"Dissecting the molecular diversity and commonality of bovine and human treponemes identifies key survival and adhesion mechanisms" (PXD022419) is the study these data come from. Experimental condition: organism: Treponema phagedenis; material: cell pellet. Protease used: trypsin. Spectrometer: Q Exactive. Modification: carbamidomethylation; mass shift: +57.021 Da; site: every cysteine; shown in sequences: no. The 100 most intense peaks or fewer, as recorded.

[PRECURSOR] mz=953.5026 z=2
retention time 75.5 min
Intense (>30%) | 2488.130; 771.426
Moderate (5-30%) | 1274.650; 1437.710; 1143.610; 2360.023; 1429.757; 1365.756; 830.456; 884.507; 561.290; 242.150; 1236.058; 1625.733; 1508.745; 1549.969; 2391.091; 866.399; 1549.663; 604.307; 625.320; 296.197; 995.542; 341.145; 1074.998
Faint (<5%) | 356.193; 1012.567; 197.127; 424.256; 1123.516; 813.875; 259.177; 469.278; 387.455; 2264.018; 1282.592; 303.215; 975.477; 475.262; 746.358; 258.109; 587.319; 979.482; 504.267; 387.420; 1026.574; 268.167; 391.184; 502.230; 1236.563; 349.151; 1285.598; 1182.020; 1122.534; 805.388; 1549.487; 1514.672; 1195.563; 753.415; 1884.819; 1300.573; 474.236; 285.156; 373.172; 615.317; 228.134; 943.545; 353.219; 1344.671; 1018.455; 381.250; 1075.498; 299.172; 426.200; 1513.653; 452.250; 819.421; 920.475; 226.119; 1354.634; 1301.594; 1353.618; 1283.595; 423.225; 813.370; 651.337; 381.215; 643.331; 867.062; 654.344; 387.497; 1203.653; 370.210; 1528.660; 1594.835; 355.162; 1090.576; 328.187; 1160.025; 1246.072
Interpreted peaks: y3 391.184, y4 504.267, y5 561.290, y7 771.426, y8 884.507, y9 1012.567, y10 1143.610, y11 1274.650, y12 1437.710, y13 1508.745, b5 469.278, y3-H2O 373.172, y7-H2O 753.415, y9-NH3 995.542, b4-NH3 381.215, b5-NH3 452.250, b6-NH3 615.317, b7-NH3 746.358, internal-PIG 268.167, internal-GLN 285.156, internal-LNA 299.172, internal-NAY 349.151, internal-GLNA 356.193, internal-LPIG 381.250, internal-PIGLED 625.320
Match: LGLNAYMMQLPIGLEDK (90%)
Monoisotopic mass: 1904.9740 Da | Precursor error: +8.7 ppm | Intensity explained: 35% | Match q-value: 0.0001 | Precursor neutral mass: 1904.991 Da